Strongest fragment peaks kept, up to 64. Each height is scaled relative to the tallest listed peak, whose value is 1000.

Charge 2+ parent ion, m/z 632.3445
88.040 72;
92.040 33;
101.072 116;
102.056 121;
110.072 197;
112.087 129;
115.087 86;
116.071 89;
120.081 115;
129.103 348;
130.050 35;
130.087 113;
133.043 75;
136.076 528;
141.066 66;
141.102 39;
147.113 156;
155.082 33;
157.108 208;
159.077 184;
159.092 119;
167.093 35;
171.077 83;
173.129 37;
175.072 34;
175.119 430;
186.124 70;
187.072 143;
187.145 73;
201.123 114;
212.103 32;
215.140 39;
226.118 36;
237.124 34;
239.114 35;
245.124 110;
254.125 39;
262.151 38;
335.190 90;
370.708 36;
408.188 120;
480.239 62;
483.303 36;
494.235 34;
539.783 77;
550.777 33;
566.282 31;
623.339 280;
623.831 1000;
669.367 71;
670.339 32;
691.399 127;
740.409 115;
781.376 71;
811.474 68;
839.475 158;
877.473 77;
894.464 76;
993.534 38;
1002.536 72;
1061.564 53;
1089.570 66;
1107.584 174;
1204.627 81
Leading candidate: RNVIE(+57.02)AVYSR (90%)
Molecular formula: C54H90N18O17
Theoretical neutral mass: 1262.6731 Da
Mass error: +1.0 ppm
Matched intensity: 54%
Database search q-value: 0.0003
From protein: Protein phosphatase 1B (PPM1B, O75688)
Organism: Homo sapiens
Measured neutral mass: 1262.674 Da
Stretches of unproven order: none
Assigned peaks:
m/z 623.831: prec-NH3++
m/z 136.076: imm Y
m/z 175.119: y1+
m/z 623.339: prec-H2O++
m/z 157.108: y1-H2O+
m/z 1107.584: y9+
m/z 839.475: b7+
m/z 112.087: imm R-NH3
m/z 408.188: y3-NH3+
m/z 740.409: b6+
m/z 245.124: y2-NH3+
m/z 335.190: b5++
m/z 894.464: y7+
m/z 1002.536: b8+
m/z 669.367: b5+
m/z 781.376: y6+
m/z 811.474: a7+
m/z 1089.570: b9+
m/z 254.125: b2-NH3+
m/z 262.151: y2+
m/z 993.534: y8+
m/z 370.708: b6++
m/z 483.303: b4+

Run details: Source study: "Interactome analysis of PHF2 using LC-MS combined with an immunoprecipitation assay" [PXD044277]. Sampled organism(s): Homo sapiens. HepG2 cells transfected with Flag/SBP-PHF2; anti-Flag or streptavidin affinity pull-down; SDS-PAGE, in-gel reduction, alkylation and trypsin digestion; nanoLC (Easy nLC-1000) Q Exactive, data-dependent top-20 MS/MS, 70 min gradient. Enzyme used for proteolysis: trypsin. The peptide ions were fragmented by HCD; the mass spectrometer was Q Exactive.